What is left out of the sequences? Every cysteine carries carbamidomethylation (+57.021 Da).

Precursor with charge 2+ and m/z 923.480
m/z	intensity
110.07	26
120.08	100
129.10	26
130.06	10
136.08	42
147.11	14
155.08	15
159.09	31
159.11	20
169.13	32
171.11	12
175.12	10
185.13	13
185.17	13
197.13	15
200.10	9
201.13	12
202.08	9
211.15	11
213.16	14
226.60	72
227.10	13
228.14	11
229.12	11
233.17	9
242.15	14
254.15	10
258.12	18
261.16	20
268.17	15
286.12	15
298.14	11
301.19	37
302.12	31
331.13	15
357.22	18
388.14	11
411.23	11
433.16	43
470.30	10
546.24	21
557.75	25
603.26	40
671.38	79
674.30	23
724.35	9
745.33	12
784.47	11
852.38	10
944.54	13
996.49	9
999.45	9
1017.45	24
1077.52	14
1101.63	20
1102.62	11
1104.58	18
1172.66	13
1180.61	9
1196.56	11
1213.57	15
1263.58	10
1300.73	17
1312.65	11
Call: (+27.99)-WAM(+15.99)LGAAGFIIPEALNK (65%); alternatively (+27.99)-W(+15.99)AMLGAAGFIIPEALNK (25%)
Positional isomers that this scan does not fully resolve.
Precursor neutral mass: 1844.945 Da
What each peak is under the best match:
mz,ion
147.11,y1
261.16,y2
671.38,y6
1101.63,y10
1172.66,y11
1300.73,y13
286.12,b2
433.16,b3
546.24,b4
603.26,b5
674.30,b6
745.33,b7
129.10,y1-H2O
357.22,y3-NH3
258.12,a2
200.10,int. GAA
242.15,int. LGA
298.14,int. PEA
120.08,imm(F)
159.09,imm(W)

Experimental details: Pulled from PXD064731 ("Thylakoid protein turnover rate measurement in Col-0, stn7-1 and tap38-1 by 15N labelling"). The sample material stems from Arabidopsis thaliana. The sample: strain: Col-0; genotype: wild type; treatment: 15N metabolic labelling. For digestion, trypsin was used. Mass spectrometer: Orbitrap Exploris 240. Fragmentation method: HCD.